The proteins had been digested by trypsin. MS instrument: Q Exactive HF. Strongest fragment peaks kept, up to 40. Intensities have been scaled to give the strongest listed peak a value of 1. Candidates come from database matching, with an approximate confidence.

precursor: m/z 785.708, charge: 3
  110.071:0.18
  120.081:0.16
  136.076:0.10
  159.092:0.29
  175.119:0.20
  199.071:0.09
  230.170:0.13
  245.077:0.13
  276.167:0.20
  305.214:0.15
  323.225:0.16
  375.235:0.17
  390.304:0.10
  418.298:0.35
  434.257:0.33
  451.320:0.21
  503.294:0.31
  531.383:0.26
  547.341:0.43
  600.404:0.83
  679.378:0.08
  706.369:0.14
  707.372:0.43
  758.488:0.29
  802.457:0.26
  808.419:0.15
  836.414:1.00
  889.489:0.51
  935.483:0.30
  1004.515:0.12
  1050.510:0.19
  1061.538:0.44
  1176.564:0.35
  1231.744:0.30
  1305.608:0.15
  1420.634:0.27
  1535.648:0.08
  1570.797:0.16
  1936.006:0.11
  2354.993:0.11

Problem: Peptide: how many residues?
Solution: The peptide has 17 residues.

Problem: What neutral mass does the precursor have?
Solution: 2354.102 Da, i.e. (m/z − 1.00728) × 3.

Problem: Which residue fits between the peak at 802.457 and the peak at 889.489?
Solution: For a gap of 87.032, the match is serine (S), with residue mass 87.032.

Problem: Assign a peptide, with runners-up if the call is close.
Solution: (+304.21)-ELC(+57.02)EVDEDGDSWLQVTR (confident)

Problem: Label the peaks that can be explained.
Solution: {"175.119": "y1", "276.167": "y2", "375.235": "y3", "503.294": "y4", "802.457": "y6", "889.489": "y7", "1004.515": "y8", "1061.538": "y9", "1176.564": "y10", "1305.608": "y11", "1420.634": "y12", "434.257": "b1", "547.341": "b2", "707.372": "b3", "836.414": "b4", "935.483": "b5", "1050.510": "b6", "1535.648": "b11-H2O", "679.378": "a3", "808.419": "a4", "245.077": "internal-DE", "159.092": "imm W", "305.214": "whole tag"}

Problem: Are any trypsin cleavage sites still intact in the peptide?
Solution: No, none.